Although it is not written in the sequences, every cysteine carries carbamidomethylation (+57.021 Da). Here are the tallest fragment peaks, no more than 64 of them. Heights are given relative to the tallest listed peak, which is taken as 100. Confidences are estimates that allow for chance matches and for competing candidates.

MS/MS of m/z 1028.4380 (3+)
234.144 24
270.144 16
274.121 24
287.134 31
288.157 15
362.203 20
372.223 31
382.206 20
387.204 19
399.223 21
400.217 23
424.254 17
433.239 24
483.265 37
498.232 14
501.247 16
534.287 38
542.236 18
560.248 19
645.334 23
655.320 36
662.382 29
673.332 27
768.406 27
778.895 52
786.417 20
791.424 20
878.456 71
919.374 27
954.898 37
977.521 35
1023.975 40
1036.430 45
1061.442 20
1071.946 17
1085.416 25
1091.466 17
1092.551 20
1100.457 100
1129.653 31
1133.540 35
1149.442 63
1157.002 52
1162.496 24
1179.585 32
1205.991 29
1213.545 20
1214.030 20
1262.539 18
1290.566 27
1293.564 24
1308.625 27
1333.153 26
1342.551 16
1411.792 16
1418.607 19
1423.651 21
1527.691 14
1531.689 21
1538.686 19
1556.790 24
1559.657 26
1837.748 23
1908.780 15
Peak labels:
* 234.144 = y2
* 362.203 = y3
* 433.239 = y4
* 534.287 = y5
* 662.382 = y6
* 791.424 = y7
* 878.456 = y8
* 977.521 = y9
* 1092.551 = y10
* 1179.585 = y11
* 1308.625 = y12
* 1423.651 = y13
* 1538.686 = y14
* 1085.416 = y19^2
* 1149.442 = y21^2
* 1205.991 = y22^2
* 1262.539 = y23^2
* 1342.551 = y24^2
* 287.134 = b4
* 400.217 = b5
* 560.248 = b6
* 673.332 = b7
* 786.417 = b8
* 1837.748 = y17-H3PO4
* 919.374 = y17-H3PO4^2
* 1908.780 = y18-H3PO4
* 954.898 = y18-H3PO4^2
* 1036.430 = y19-H3PO4^2
* 1071.946 = y20-H3PO4^2
* 1100.457 = y21-H3PO4^2
* 1157.002 = y22-H3PO4^2
* 1213.545 = y23-H3PO4^2
* 1293.564 = y24-H3PO4^2
* 1418.607 = y26-H2O^2
* 382.206 = b5-H2O
* 542.236 = b6-H2O
* 655.320 = b7-H2O
* 768.406 = b8-H2O
* 372.223 = a5
* 645.334 = a7
* 274.121 = internal LC
* 387.204 = internal LCL
* 1214.030 = y23-H3PO4^2 iso1
Interpretation: ATGGLCLLGAYADS(ph)DDDESDVSEKTAQSK (near certain, 99%)
Mass error: -1.3 ppm
Source protein: Formin-binding protein 4 (Fnbp4, Q6ZQ03)
Position in protein: 107-135
Protein's organism: Mus musculus
Order not shown by the fragments: A1-G4, G9-A10, Y11-D15, S28-K29

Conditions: The sample material stems from Mus musculus. Recorded for this sample: strain: E14TG2a embryonic stem cells; material: nuclear extract; genotype: 3xHA-E2F6 expressing; treatment: anti-HA immunoprecipitation. Note that the instrument was Q Exactive Plus.